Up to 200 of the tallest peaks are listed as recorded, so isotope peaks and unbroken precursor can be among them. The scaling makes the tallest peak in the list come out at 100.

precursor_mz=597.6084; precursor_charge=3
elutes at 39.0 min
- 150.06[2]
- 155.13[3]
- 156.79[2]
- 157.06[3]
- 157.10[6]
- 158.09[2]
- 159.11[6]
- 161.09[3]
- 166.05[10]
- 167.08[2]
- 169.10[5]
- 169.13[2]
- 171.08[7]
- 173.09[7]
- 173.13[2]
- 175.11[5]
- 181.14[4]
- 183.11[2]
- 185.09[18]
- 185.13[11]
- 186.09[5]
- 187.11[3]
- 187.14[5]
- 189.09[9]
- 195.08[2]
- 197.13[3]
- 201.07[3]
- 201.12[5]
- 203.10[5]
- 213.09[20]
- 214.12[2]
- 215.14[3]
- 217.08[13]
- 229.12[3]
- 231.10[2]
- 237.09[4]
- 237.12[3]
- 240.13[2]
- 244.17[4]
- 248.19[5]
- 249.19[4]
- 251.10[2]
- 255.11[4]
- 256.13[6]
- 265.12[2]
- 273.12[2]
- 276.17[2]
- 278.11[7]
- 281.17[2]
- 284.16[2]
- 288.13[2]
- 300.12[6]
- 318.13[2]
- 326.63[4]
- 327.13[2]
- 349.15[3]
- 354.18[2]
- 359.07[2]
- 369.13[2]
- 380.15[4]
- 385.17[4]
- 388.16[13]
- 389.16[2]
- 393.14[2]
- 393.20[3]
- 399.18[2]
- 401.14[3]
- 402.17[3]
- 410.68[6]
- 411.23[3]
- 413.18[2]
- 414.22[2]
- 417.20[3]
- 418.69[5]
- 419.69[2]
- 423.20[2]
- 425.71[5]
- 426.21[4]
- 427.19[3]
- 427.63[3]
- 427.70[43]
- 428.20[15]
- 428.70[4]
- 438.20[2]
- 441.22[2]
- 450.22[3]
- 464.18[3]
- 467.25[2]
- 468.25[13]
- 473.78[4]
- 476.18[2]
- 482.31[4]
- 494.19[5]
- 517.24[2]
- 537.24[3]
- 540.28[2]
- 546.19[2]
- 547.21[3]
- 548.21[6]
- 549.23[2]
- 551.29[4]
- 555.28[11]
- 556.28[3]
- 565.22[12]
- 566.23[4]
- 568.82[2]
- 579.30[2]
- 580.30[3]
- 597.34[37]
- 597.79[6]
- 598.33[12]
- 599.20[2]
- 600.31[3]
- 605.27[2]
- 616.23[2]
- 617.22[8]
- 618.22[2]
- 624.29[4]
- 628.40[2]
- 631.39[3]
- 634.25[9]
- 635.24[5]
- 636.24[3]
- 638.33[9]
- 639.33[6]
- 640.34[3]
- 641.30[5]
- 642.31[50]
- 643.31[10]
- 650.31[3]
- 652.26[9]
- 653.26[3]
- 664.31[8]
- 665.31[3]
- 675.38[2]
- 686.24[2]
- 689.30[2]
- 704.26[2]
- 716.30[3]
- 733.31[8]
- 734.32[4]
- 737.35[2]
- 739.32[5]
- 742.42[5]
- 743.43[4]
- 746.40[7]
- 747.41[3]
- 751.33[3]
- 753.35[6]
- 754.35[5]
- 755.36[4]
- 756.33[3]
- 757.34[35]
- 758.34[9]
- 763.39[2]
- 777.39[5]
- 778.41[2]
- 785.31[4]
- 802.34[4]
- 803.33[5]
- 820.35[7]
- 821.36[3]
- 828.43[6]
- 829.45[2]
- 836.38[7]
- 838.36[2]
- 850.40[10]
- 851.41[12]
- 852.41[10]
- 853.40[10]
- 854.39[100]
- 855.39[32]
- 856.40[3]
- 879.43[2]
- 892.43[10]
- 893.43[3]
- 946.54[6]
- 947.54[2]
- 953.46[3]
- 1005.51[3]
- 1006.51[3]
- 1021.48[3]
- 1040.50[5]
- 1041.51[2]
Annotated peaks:
| m/z | ion |
|---|---|
| 158.09 | int. NA-28 |
| 159.11 | int. SV-28 |
| 169.10 | int. SV-18 |
| 169.13 | int. VP-28 |
| 185.09 | int. PD-28 |
| 185.13 | y1 |
| 186.09 | int. NA |
| 187.11 | int. SV |
| 189.09 | a2 |
| 197.13 | int. VP |
| 213.09 | int. PD |
| 217.08 | b2 |
| 255.11 | int. NAS-18 |
| 273.12 | int. NAS |
| 278.11 | int. YN |
| 284.16 | int. SVP |
| 300.12 | int. PDS |
| 349.15 | int. YNA |
| 380.15 | b3 |
| 393.14 | int. DYN |
| 418.69 | y8-18^2+ |
| 427.70 | y8^2+ |
| 428.20 | y8^2+ 13C |
| 428.70 | y8^2+ 13C2 |
| 464.18 | int. DYNA |
| 468.25 | y4 |
| 476.18 | b4-18 |
| 494.19 | b4 |
| 547.21 | b5-18 |
| 555.28 | y5 |
| 556.28 | y5 13C |
| 565.22 | b5 |
| 624.29 | y6-18 |
| 634.25 | b6-18 |
| 635.24 | b6-18 13C |
| 636.24 | b6-18 13C2 |
| 642.31 | y6 |
| 643.31 | y6 13C |
| 652.26 | b6 |
| 653.26 | b6 13C |
| 733.31 | b7-18 |
| 734.32 | b7-18 13C |
| 739.32 | y7-18 |
| 751.33 | b7 |
| 757.34 | y7 |
| 758.34 | y7 13C |
| 820.35 | b8-18 |
| 821.36 | b8-18 13C |
| 836.38 | y8-18 |
| 838.36 | b8 |
| 854.39 | y8 |
| 855.39 | y8 13C |
| 856.40 | y8 13C2 |
| 953.46 | y9 |
| 1040.50 | y10 |
| 1041.51 | y10 13C |
Candidates, best first:
1. TDYNASVSVPDSSGPER(+10): secure
Mods: a heavy SILAC label on R17; Formula: C67[13C]6H113N17[15N]4O31; Monoisotopic mass: 1789.7994 Da; Mass error: +2.2 ppm

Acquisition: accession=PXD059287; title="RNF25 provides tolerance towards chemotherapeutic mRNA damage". Sample: Homo sapiens. Sample conditions: strain: HAP1; material: cells; dose: 5 µM; time: 4 hours; extract: diGly (ubiquitin remnant) peptide enrichment. The protease used was trypsin. MS/MS on Q Exactive Plus, fragmentation by HCD.